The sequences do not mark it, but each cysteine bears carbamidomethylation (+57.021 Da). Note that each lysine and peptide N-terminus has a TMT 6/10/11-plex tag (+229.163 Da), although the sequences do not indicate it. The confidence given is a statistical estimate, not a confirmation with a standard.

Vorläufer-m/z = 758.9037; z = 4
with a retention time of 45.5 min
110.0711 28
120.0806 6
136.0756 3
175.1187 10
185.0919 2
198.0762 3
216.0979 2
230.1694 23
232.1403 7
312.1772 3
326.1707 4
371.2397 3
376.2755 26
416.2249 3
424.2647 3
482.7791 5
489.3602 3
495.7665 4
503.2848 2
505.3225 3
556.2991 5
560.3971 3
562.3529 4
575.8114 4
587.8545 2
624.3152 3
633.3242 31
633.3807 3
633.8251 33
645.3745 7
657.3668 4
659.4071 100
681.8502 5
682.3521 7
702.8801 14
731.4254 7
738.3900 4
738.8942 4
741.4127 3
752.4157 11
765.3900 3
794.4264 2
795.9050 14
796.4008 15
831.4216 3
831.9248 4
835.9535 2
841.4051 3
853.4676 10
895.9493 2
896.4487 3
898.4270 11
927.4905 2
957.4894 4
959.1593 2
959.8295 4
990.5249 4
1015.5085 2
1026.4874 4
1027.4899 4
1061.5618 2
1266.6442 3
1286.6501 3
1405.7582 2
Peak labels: 376.2755 y1 +K, 505.3225 y2 +E, 633.3807 y3 +Q, 853.4676 y5 +GY, 990.5249 y6 +H, 495.7665 y6^2, 1061.5618 y7 +A, 765.3900 y11^2, 424.2647 b3^2 +KME, 587.8545 b6^2 +IVD, 645.3745 b7^2 +D, 702.8801 b8^2 +D, 752.4157 b9^2 +V, 835.9535 b11-17^2, 110.0711 immonium H, 120.0806 immonium F, 136.0756 immonium Y, 230.1694 tag ion
Interpretation: KMEIVDDDVPSFHAHGYQEK
Match confidence: 90%
Calculated monoisotopic mass: 3031.5682 Da
Mass error: +5.8 ppm
Intensity explained: 31%
Bond coverage: 11 of 19
Protein's organism: Mus musculus
Measured neutral mass: 3031.586 Da

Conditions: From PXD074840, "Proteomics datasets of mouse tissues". Biological source: Mus musculus. Sample conditions: strain: C57BL/6N; sex: male and female mixed in TMT set. Digestion of the proteins employed trypsin. MS/MS on Orbitrap Exploris 240, fragmentation by HCD.